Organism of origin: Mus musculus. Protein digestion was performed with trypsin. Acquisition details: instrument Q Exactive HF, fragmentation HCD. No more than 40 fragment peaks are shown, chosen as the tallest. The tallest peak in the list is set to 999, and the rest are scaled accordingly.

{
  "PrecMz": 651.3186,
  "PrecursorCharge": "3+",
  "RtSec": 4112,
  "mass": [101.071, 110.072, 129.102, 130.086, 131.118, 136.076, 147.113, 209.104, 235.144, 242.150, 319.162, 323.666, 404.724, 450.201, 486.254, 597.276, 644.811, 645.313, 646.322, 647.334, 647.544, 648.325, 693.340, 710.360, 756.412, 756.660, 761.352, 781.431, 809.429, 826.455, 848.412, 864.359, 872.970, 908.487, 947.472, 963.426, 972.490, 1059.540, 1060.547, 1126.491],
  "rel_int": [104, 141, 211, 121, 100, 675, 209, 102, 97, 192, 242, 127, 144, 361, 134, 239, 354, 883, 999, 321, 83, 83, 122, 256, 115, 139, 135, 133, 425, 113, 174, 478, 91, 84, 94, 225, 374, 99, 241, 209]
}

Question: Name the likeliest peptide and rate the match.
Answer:
- QQNSRLVYVCDPVMGDK	firm, 99%

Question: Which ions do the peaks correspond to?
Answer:
101.07,a_1
129.10,y_1-H2O
130.09,y_1-NH3
136.08,imm Y
147.11,y_1
319.16,y_3
323.67,y_6 2+
404.72,b_7-H2O 2+
450.20,y_4
486.25,b_8-H2O 2+
597.28,b_5-NH3
644.81,b_11-H2O 2+
645.31,precursor-H2O 3+
646.32,y_6
693.34,b_12-H2O 2+
710.36,b_6-NH3
761.35,y_7
809.43,b_7-NH3
826.46,b_7
848.41,y_15 2+
864.36,y_8
963.43,y_9
972.49,b_8-NH3
1126.49,y_10

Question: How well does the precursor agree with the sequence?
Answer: With a calculated m/z of 651.3170, the error comes to +2.5 ppm.